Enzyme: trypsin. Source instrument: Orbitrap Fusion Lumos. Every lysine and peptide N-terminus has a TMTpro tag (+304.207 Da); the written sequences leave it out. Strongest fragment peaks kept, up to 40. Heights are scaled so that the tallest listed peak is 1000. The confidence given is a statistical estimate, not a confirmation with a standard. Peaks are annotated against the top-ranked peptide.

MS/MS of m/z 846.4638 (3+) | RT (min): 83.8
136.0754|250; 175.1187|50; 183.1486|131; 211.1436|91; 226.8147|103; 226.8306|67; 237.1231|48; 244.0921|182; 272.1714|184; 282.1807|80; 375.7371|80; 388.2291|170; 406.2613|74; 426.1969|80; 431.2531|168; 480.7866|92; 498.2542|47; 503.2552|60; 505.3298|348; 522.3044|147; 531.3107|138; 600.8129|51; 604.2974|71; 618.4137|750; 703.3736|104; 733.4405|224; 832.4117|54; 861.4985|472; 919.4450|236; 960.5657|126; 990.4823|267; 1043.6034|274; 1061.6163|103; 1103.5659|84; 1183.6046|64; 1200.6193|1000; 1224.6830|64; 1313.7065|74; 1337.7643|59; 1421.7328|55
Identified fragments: 136.0754 [imm Y]; 175.1187 [y1]; 183.1486 [LP-CO internal]; 211.1436 [LP internal]; 244.0921 [N[Deamidated]Q internal]; 282.1807 [PIA internal]; 388.2291 [y3]; 406.2613 [b1]; 498.2542 [PIASE internal]; 503.2552 [y4]; 505.3298 [b2]; 600.8129 [y11²⁺]; 604.2974 [y5]; 618.4137 [b3]; 703.3736 [y6]; 733.4405 [b4]; 832.4117 [y7]; 861.4985 [b5]; 919.4450 [y8]; 960.5657 [b6]; 990.4823 [y9]; 1043.6034 [b7-H2O]; 1061.6163 [b7]; 1103.5659 [y10]; 1200.6193 [y11]; 1224.6830 [b8]; 1313.7065 [y12]; 1337.7643 [b9]
Candidate peptides:
1. TVIN[Deamidated]QVTYLPIASEVTDVNR	98%
Modifications: deamidation on N4
Chemical formula: C106[13C]7H186N26[15N]2O37
Intensity explained: 82%
Cleavages seen: 18 of 19
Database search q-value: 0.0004
Neutral mass: 2536.370 Da